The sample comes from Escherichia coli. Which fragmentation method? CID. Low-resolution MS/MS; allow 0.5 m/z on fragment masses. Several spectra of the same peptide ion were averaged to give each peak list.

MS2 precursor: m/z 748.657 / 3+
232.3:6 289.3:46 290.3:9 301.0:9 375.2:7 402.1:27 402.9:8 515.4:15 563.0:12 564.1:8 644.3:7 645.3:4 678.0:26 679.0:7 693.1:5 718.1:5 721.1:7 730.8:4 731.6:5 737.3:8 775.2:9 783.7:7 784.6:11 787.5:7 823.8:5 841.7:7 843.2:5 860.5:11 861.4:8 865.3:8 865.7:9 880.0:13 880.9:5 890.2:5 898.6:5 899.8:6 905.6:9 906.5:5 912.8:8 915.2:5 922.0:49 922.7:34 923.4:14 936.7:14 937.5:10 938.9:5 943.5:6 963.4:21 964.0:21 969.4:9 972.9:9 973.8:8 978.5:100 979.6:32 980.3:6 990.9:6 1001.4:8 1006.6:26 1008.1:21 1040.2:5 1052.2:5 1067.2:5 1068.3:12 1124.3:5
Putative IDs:
#1 NWDFDPYEGMETDELIGGR, confident, 99%
Calculated mass: 2242.9477 Da
Cleavages seen: 10 of 18
Source protein: Uncharacterized protein YgeY (ygeY, P65807)
Protein positions: 92-110
Species: Escherichia coli
Order not shown by the fragments: N1-W2, D3-D5, Y7-E8, M10-E11, T12-D13, G17-R19
Interpreted peaks:
- b16^2+, 978.5
- b15^2+, 922.0
- y3, 289.3
- y4, 402.1
- b5, 678.0
- y17-18^2+, 963.4
- y5, 515.4
- b4 or b9^2+, 563.0
- y8, 860.5
- y17^2+, 972.9
- b6, 775.2
- b16-18^2+, 969.4
- b14^2+, 865.7
- b2, 301.0
- b15-18^2+, 912.8
- y6, 644.3
- b5 isotope, 679.0
- y14^2+, 783.7
- b8, 1067.2
- b9, 1124.3